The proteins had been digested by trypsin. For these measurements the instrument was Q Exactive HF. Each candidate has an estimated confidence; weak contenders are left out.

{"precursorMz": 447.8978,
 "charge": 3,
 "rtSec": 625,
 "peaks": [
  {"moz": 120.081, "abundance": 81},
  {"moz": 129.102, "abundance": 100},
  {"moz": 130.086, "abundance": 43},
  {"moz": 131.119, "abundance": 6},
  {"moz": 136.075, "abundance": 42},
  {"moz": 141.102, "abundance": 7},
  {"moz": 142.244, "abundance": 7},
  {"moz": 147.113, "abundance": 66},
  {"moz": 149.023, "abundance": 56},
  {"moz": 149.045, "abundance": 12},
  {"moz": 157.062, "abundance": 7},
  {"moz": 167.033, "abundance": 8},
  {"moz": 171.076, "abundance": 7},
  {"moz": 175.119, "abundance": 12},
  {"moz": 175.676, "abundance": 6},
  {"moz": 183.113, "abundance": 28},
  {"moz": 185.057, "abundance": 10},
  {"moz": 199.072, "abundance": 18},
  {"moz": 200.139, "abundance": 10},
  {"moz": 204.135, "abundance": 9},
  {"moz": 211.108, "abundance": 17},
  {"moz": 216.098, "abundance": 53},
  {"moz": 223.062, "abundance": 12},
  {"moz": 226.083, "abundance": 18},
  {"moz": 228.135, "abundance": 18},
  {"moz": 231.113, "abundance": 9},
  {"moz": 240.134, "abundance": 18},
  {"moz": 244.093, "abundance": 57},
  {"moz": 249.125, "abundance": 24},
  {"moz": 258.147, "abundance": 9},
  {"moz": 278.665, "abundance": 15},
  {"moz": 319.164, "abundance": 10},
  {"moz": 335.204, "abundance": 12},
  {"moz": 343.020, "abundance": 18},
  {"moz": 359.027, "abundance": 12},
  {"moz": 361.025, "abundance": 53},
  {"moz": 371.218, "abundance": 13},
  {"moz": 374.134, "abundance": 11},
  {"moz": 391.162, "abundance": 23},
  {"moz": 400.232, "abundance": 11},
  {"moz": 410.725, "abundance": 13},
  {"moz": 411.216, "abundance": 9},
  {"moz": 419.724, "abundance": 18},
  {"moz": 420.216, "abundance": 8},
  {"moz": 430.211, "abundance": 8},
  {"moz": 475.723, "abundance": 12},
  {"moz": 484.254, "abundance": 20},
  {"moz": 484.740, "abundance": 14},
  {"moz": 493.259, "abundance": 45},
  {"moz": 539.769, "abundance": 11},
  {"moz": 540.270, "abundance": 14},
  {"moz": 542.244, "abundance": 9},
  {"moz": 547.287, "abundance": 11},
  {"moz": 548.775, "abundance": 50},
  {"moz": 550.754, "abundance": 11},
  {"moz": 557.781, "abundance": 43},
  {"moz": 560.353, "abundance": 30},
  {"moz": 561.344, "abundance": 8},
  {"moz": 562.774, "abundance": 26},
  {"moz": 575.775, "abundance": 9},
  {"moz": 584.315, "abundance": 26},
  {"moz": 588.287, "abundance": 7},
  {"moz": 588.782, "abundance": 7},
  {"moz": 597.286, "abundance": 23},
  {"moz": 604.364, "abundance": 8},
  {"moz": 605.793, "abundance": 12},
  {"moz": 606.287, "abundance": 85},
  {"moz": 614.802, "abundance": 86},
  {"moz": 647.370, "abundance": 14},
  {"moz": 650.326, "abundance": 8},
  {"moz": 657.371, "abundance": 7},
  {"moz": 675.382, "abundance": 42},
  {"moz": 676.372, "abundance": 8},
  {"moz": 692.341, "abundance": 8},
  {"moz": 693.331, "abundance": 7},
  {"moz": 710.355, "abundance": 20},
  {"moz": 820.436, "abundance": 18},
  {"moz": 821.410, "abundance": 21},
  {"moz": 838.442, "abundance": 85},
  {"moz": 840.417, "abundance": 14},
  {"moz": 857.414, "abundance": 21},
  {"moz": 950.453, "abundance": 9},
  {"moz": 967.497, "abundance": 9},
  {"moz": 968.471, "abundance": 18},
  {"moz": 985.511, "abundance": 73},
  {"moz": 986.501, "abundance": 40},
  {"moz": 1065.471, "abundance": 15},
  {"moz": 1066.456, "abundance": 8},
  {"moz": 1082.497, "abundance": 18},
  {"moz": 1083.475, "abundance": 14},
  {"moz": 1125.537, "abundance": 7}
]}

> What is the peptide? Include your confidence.
1. INEFYDRKEK (prob. 99%)

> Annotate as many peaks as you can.
| m/z | ion |
|---|---|
| 147.113 | y1 |
| 560.353 | y4 |
| 675.382 | y5 |
| 838.442 | y6 |
| 419.724 | y6^2 |
| 985.511 | y7 |
| 493.259 | y7^2 |
| 557.781 | y8^2 |
| 614.802 | y9^2 |
| 228.135 | b2 |
| 129.102 | y1-H2O |
| 130.086 | y1-NH3 |
| 258.147 | y2-H2O |
| 657.371 | y5-H2O |
| 820.436 | y6-H2O |
| 821.410 | y6-NH3 |
| 411.216 | y6-NH3^2 |
| 967.497 | y7-H2O |
| 484.254 | y7-H2O^2 |
| 548.775 | y8-H2O^2 |
| 605.793 | y9-H2O^2 |
| 606.287 | y9-NH3^2 |
| 211.108 | b2-NH3 |
| 200.139 | a2 |
| 216.098 | NE-CO internal |
| 226.083 | NE-H2O internal |
| 244.093 | NE internal |
| 391.162 | NEF internal |
| 400.232 | DRK internal |
| 120.081 | F immonium |
| 136.075 | Y immonium |

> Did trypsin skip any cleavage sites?
2; cleavage was missed after R7 and K8.